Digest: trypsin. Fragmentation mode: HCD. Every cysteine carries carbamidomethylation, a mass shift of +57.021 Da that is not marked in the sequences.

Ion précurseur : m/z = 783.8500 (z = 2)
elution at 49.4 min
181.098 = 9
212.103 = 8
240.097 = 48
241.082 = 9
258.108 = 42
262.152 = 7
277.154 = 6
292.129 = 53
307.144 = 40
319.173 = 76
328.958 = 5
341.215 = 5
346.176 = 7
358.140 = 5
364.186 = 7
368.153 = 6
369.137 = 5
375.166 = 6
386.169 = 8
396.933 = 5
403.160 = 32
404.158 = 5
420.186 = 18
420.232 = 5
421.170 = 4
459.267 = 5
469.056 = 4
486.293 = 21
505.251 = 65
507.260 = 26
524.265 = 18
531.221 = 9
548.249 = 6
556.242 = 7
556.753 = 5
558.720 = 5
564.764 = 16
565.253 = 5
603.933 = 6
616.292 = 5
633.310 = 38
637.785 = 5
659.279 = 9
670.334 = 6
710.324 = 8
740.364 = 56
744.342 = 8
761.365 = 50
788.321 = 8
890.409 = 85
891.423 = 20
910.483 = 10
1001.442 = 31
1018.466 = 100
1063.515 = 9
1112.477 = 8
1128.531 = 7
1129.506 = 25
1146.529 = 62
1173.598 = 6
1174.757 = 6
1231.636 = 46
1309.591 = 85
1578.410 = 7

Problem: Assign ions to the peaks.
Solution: {"262.152": "y2 +SR", "319.173": "y3 +G", "505.251": "y4 +W", "633.310": "y5 +Q", "761.365": "y6 +Q", "890.409": "y7 +Q[Deamidated]", "1018.466": "y8 +Q", "1146.529": "y9 +Q", "1309.591": "y10 +Y", "258.108": "b2 +EQ", "421.170": "b3 +Y", "616.292": "y5-NH3", "744.342": "y6-NH3", "1001.442": "y8-NH3", "1128.531": "y9-H2O", "1129.506": "y9-NH3", "564.764": "y9-H2O 2+", "565.253": "y9-NH3 2+", "710.324": "y11-H2O 2+", "240.097": "b2-H2O", "241.082": "b2-NH3", "403.160": "b3-H2O", "531.221": "b4-H2O", "659.279": "b5-H2O", "788.321": "b6-H2O", "292.129": "internal QY", "386.169": "internal QQQ[Deamidated]", "420.186": "internal QYQ", "548.249": "internal QYQQ"}

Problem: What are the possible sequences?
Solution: EQYQQQ[Deamidated]QQWGSR (0.99)

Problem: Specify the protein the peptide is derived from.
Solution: Heterogeneous nuclear ribonucleoprotein D0 (HNRNPD, Q14103), residues 261 to 272.